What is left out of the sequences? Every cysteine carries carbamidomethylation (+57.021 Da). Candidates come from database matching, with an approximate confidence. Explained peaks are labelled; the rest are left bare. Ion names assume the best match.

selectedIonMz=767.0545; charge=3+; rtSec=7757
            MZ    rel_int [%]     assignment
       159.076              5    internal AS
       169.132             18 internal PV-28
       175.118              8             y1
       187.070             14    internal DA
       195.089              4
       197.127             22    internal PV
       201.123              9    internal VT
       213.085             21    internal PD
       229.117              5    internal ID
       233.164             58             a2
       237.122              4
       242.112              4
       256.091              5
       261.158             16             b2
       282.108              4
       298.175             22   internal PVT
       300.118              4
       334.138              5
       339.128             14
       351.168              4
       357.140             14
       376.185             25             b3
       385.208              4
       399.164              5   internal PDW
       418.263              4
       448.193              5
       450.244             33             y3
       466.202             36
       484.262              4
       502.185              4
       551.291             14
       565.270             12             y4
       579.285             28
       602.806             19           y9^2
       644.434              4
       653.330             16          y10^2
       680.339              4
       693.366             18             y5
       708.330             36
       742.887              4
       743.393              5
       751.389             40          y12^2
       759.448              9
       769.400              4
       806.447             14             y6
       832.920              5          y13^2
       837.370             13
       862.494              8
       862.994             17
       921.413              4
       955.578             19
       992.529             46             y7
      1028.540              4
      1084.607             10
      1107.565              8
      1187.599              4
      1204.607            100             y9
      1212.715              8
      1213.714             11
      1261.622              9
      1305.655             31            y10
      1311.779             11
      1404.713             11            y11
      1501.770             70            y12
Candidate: FIDASTYPVTPDWIKDQFR
Est. probability: 99%
Alternative assignments: nothing close
Mods: none
Calculated mass: 2298.1321 Da
Bond coverage: 13 of 18
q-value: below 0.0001
Protein: Peptidase M60 domain-containing protein (MEDL_24030, A0A8S3RKI2)
Protein positions: 173-191
Order not fixed by the main ion series: F1-I2, A4-T6, P11-D12, Q17-F18

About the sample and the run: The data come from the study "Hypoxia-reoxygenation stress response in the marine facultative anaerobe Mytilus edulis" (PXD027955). The sample analysed here came from Mytilus edulis. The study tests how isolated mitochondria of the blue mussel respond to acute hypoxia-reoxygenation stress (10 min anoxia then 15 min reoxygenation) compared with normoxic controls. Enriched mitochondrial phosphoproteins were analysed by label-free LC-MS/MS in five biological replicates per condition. Digested with trypsin. For these measurements the instrument was Q Exactive.